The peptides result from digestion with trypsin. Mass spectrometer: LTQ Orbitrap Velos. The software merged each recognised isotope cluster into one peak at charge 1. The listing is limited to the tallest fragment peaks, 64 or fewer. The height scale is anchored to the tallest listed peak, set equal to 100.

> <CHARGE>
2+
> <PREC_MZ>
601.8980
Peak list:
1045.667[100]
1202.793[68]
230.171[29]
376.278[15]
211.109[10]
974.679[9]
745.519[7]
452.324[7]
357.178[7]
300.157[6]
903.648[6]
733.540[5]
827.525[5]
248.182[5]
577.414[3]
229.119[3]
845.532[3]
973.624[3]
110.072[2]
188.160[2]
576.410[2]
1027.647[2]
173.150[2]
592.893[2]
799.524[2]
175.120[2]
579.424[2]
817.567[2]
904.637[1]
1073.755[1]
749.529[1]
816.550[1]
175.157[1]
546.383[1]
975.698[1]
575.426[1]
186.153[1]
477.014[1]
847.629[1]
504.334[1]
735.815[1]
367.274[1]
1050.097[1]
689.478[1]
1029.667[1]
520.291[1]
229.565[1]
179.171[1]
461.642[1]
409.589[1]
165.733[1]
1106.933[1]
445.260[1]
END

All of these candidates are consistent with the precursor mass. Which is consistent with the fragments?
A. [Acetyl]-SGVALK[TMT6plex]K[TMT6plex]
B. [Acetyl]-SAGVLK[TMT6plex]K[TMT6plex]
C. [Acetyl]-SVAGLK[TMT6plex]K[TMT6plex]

C, i.e. [Acetyl]-SVAGLK[TMT6plex]K[TMT6plex].

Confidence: confident
Peak annotations: 376.278 -> y1; 733.540 -> y2; 903.648 -> y4; 452.324 -> y4 2+; 974.679 -> y5; 1073.755 -> y6; 229.119 -> b2; 300.157 -> b3; 357.178 -> b4; 827.525 -> b6; 211.109 -> b2-H2O; 799.524 -> a6; 592.893 -> precursor-H2O 2+; 1202.793 -> precursor; 230.171 -> whole tag